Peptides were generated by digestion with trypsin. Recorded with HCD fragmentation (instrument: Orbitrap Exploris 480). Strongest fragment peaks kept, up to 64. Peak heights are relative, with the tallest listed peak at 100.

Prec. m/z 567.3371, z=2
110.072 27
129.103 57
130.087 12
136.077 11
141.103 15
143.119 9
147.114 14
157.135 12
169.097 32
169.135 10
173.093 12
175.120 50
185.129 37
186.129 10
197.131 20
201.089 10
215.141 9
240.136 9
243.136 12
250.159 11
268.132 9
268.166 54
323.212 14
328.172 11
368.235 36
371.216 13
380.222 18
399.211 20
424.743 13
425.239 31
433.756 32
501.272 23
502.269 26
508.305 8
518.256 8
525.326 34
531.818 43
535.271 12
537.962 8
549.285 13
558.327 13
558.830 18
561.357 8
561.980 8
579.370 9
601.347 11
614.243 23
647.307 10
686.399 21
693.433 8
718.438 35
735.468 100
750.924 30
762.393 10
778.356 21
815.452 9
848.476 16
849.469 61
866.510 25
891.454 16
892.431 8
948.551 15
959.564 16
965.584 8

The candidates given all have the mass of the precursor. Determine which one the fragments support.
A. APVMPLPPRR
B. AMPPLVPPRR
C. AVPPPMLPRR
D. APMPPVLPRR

A (APVMPLPPRR). The b and y ions that match come to 12 for A, 4 for B, 6 for C and 5 for D.

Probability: 99%
Peaks accounted for: 141.103 (a2), 169.097 (b2), 169.135 (PV-CO internal), 175.120 (y1), 197.131 (PV internal), 250.159 (b3-H2O), 268.166 (b3), 328.172 (PVM internal), 368.235 (y6++), 371.216 (a4), 399.211 (b4), 425.239 (y7-NH3++), 433.756 (y7++), 508.305 (y4-NH3), 525.326 (y4), 531.818 (y9++), 558.327 (prec-H2O++), 558.830 (prec-NH3++), 561.357 (PLPPR internal), 718.438 (y6-NH3), 735.468 (y6), 849.469 (y7-NH3), 866.510 (y7), 948.551 (y8-NH3), 959.564 (b9), 965.584 (y8)